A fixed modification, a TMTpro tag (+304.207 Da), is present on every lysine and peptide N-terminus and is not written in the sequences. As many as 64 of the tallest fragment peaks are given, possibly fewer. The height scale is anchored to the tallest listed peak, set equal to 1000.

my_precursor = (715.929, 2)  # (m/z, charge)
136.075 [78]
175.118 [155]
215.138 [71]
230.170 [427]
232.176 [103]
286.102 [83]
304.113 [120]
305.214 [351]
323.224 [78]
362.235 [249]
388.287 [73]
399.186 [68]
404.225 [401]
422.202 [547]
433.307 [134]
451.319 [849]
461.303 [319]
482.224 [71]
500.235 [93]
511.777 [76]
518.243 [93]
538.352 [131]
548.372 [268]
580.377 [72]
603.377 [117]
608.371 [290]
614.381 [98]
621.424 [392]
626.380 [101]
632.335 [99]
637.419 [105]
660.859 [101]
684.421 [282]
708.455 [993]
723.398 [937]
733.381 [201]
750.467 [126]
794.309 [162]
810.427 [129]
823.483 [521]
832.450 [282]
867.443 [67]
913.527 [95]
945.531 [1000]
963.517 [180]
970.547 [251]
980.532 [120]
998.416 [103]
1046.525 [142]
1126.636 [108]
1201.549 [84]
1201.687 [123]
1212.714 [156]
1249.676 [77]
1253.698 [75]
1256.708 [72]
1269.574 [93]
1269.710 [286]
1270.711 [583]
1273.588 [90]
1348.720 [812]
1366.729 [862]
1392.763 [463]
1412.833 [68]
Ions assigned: y1 +K = 451.319; y3 +GL = 621.424; y4 +S = 708.455; y5 +N[+0.9840] = 823.483; y6 +F = 970.547; b1 +G = 362.235; b2 +V = 461.303; b3 +F = 608.371; b4 +N[+0.9840] = 723.398; b5 +S = 810.427; b6 +G = 867.443; b7 +L = 980.532; b7-NH3 = 963.517; a2 = 433.307; a3 = 580.377; cleaved tag = 305.214
Peptide candidates: {"GVFN[+0.9840]SGLK": 0.99}
PTMs: deamidation on N4
Chemical formula: C53[13C]14H109N11[15N]4O18
Theoretical neutral mass: 1429.8426 Da
Share of listed intensity explained: 37%
Bonds covered: 7 of 7
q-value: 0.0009
Protein: Succinate--CoA ligase [GDP-forming] subunit beta, mitochondrial (Suclg2, Q9Z2I8)
Residues: 95-102

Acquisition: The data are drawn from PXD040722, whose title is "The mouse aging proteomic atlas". Taxon: Mus musculus. Proteomic atlas of aging across eight mouse tissues (aorta, brain, heart, kidney, liver, lung, gastrocnemius muscle, abdominal skin) from male mice aged 6, 15, 24 and 30 months, with 4 biological replicates per age. Whole-tissue lysates and, for five tissues, a low-soluble protein-enriched fraction were analysed with TMT16plex labelling, so each multiplexed run combines all ages. Sample conditions: strain: C57BL/6J; genotype: wild type; mixed in run: ages 6, 15, 24 and 30 months. Enzyme: trypsin. Spectra from Orbitrap Fusion Lumos.